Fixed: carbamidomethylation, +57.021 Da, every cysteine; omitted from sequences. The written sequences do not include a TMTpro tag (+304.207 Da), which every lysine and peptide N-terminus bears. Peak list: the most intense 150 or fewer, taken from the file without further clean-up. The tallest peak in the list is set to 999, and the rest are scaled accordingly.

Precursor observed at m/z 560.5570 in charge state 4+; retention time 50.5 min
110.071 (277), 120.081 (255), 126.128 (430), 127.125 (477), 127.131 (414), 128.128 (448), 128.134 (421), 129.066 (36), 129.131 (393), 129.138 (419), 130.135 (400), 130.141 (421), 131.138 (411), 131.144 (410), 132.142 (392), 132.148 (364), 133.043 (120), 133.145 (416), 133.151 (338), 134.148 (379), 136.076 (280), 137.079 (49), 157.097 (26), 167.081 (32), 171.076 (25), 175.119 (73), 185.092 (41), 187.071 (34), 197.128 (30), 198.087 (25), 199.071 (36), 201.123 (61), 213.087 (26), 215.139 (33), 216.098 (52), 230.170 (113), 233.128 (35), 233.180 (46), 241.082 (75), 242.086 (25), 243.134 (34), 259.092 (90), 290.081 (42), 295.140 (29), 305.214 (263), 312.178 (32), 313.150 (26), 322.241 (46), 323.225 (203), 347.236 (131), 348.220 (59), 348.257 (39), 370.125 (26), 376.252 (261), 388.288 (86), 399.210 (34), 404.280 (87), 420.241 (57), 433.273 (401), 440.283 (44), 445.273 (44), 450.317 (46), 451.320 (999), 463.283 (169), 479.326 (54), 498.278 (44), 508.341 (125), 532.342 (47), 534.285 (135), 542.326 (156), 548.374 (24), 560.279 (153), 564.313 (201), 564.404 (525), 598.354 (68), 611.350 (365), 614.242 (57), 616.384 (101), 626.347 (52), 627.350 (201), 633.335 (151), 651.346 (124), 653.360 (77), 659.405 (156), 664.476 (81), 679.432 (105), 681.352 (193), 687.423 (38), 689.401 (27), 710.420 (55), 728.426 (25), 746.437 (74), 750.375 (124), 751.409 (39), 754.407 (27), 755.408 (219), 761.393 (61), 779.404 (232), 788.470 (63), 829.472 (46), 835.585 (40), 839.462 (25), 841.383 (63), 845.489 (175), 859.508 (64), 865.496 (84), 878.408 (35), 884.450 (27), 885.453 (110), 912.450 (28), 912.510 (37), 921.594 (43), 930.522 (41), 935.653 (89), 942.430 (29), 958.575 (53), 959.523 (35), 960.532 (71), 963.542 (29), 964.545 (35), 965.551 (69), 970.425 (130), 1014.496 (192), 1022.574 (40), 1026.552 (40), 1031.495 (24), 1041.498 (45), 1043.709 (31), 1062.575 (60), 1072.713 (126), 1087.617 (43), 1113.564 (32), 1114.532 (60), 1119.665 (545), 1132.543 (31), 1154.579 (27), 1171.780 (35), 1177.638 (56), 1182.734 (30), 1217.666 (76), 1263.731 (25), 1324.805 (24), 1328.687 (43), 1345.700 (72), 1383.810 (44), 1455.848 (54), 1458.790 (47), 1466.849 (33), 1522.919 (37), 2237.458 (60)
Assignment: APSVSTTNPSQGEDLK
Confidence: 0.90
Runners-up: ASPVSTTNPSQGEDLK - 0.05
Mass error: +0.0 ppm | Cleavages seen: 8 of 15 | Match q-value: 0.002 | Order not fixed by the main ion series: P2-V4, T6-N8, P9-Q11, G12-E13
Matched peaks under the best match: 126.128 (reporter), 127.125 (reporter), 127.131 (reporter), 128.128 (reporter), 128.134 (reporter), 129.131 (reporter), 129.138 (reporter), 130.135 (reporter), 130.141 (reporter), 131.138 (reporter), 131.144 (reporter), 132.142 (reporter), 132.148 (reporter), 133.145 (reporter), 133.151 (reporter), 134.148 (reporter), 295.140 (int(TNP-18)), 305.214 (intact tag), 313.150 (int(TNP)), 348.257 (a1), 376.252 (b1), 451.320 (y1), 532.342 (a3), 542.326 (b3-18), 564.404 (y2), 614.242 (int(PSQGED)), 659.405 (b4), 679.432 (y3), 728.426 (b5-18), 746.437 (b5), 829.472 (b6-18), 865.496 (y5), 930.522 (b7-18), 1062.575 (b8), 1177.638 (y8)

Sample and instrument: The sample derives from Rattus norvegicus. Sample details: material: hippocampus; time: young adult (8 weeks old at start); tmt mix: ethanol gavage and water gavage rats; fraction: 20. Digestion was done with trypsin. Data acquired on Q Exactive HF.